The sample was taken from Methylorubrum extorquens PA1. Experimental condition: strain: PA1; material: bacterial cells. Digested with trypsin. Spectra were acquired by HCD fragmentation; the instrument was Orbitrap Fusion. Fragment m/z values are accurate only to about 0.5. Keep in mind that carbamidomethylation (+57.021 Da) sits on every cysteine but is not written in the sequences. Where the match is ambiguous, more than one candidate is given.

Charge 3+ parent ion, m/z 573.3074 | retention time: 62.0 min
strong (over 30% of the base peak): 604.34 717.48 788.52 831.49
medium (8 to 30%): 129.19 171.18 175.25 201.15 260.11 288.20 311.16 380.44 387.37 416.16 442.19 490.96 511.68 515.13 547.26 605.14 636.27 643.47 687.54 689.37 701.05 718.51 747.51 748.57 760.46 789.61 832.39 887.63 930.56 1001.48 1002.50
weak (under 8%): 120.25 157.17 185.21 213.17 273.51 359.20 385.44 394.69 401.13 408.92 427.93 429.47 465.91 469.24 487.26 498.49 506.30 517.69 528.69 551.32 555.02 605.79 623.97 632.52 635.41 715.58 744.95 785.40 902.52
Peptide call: KAGGPYDAAVALGCVIR, 99%
Modified residues: only the fixed ones | Formula: C75H124N22O22S | Precursor mass error: +1.3 ppm | Intensity explained: 60% | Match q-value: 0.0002 | Stretches of unproven order: K1-G3, G4-D7
Marked peaks:
175.25	y1
288.20	y2
387.37	y3
547.26	y4
604.34	y5
717.48	y6
788.52	y7
887.63	y8
129.19	b3++
689.37	b7
760.46	b8
831.49	b9
416.16	b9++
930.56	b10
465.91	b10++
1001.48	b11
157.17	y1-H2O
605.14	y5 M+1
718.51	y6 M+1
789.61	y7 M+1
832.39	b9 M+1
1002.50	b11 M+1